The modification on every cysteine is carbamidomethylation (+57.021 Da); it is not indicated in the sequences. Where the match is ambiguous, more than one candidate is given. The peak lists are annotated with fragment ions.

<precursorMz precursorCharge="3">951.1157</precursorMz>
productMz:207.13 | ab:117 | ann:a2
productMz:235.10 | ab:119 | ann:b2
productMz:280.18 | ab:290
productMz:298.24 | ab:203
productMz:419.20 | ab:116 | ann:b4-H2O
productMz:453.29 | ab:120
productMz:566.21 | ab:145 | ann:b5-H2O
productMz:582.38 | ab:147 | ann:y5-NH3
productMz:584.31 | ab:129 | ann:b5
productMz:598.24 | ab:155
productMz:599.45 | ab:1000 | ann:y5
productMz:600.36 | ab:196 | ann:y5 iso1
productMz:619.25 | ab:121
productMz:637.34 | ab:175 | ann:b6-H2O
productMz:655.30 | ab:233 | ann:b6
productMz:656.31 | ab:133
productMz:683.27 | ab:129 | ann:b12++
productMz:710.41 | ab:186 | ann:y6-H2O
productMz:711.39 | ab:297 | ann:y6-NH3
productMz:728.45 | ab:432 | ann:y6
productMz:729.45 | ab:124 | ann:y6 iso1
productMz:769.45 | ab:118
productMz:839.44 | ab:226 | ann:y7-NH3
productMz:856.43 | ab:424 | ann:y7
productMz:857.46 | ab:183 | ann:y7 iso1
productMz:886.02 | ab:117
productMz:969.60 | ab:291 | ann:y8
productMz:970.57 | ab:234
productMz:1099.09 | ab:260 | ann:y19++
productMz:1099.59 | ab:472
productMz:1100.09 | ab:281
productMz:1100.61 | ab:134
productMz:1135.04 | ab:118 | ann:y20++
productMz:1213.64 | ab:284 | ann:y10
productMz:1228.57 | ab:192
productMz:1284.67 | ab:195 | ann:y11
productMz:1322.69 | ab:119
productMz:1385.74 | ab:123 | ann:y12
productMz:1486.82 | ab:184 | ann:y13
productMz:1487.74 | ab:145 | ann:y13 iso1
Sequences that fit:
- SFDSFAPCGPWITTADEIQEPQNLK 99%
Chemical formula: C127H187N31O42S; Monoisotopic mass: 2850.3171 Da; Error: +2.9 ppm; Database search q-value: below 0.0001; Protein: 5-carboxymethyl-2-hydroxymuconate Delta-isomerase (Nmar_0310, A9A422); Position in protein: 180-204; Protein's organism: Nitrosopumilus maritimus; Residues the ladder does not order: S1-F2, D3-F5, P7-I12, D16-E17, P21-K25

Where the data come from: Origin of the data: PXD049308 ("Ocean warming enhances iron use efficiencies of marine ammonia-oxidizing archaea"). In terms of species, the sample is from Nitrosopumilus maritimus SCM1. Sample conditions: strain: SCM1; material: whole cells; medium: trace metal clean medium with 1 mM ammonia. Proteins were cut into peptides with trypsin. Instrument | Orbitrap Fusion. Expect fragment mass errors of up to 0.5 m/z.